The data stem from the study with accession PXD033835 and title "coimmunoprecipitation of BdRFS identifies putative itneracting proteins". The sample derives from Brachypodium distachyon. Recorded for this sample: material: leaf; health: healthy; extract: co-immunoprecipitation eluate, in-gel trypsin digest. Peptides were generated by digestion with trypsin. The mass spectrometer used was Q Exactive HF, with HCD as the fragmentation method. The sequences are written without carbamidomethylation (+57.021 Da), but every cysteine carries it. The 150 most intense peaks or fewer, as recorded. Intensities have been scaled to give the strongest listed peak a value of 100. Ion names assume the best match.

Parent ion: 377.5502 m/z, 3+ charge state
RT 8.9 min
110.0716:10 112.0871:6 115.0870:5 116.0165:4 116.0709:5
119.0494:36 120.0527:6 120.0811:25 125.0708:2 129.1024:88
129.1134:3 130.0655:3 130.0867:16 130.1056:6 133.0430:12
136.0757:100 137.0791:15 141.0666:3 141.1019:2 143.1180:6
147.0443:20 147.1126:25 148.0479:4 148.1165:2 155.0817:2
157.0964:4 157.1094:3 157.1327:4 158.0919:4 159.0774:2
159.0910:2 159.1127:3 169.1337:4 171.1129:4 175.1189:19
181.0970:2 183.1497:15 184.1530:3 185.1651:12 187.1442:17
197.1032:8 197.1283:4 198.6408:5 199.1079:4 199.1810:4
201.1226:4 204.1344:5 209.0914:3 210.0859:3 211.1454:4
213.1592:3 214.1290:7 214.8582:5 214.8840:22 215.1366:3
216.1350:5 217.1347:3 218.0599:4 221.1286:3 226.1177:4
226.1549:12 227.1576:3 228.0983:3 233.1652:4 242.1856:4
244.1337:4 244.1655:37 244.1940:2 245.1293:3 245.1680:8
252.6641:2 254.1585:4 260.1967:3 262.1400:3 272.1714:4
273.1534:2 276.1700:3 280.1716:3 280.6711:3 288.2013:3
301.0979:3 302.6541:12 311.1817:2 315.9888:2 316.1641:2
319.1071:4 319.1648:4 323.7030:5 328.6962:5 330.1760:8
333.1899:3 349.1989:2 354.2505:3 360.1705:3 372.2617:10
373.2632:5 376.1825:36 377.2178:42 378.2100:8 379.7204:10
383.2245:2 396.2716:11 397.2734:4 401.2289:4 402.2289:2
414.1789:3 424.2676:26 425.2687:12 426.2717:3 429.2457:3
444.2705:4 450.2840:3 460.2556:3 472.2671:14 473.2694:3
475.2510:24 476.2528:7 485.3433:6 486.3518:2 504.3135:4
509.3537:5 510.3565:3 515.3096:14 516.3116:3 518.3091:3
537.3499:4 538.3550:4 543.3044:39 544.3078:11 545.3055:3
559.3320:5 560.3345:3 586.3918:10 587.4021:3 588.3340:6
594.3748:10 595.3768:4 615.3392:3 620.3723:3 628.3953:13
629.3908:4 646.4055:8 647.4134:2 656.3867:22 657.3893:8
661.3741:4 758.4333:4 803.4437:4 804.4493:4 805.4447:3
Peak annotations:
147.1126 → y1 +K
262.1400 → y2 +S(+27.99)
319.1648 → y3 +G
475.2510 → y5 +VG
588.3340 → y6 +I
254.1585 → b2 +RP
401.2289 → b3 +F
472.2671 → b4 +A
543.3044 → b5 +A
656.3867 → b6 +I
328.6962 → b6++
129.1024 → y1-H2O
130.0867 → y1-NH3
129.1134 → a1
444.2705 → a4
515.3096 → a5
628.3953 → a6
316.1641 → int. PFA
112.0871 → immonium R-NH3
120.0811 → immonium F
148.1165 → y1 isotope
402.2289 → b3 isotope
473.2694 → b4 isotope
476.2528 → y5 isotope
516.3116 → a5 isotope
544.3078 → b5 isotope
657.3893 → b6 isotope
Match: RPFAAIVGGS(+27.99)K
Posterior probability: 85%
Molecular formula: C51H83N15O14 | Precursor error: +3.9 ppm | Matched intensity: 29% | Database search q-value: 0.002 | Organism: Brachypodium distachyon